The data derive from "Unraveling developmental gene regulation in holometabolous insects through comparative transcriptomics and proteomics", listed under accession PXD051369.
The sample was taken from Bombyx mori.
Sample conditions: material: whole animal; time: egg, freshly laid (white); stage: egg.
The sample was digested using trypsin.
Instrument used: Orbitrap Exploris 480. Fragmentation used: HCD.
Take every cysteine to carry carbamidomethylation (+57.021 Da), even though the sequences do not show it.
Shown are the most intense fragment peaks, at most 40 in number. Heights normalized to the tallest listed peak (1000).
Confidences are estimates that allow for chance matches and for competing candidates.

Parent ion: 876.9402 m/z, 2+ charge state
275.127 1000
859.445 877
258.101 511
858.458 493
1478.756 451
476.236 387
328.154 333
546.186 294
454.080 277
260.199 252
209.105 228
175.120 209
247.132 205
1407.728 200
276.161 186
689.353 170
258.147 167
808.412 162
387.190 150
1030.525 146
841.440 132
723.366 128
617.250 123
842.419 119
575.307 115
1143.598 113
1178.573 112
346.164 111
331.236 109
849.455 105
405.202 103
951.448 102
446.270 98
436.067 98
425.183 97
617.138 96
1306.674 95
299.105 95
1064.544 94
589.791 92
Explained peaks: internal-HA (209.105) | a2 (247.132) | y2-H2O (258.147) | b2 (275.127) | y2 (276.161) | b3-H2O (328.154) | b3 (346.164) | y3-H2O (387.190) | y3 (405.202) | y4 (476.236) | y5 (575.307) | b10(2+) (589.791) | y6 (689.353) | b6 (723.366) | y14(2+) (808.412) | b8 (951.448) | y9 (1030.525) | b9 (1064.544) | y10 (1143.598) | b10 (1178.573) | y11 (1306.674) | y12 (1407.728) | y13 (1478.756)
Best match: HHATYINNLNVAEEK - 99%
PTMs: none; Molecular formula: C76H117N23O25; Monoisotopic mass: 1751.8591 Da; Precursor error: +3.8 ppm; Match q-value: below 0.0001; Stretches of unproven order: E14-K15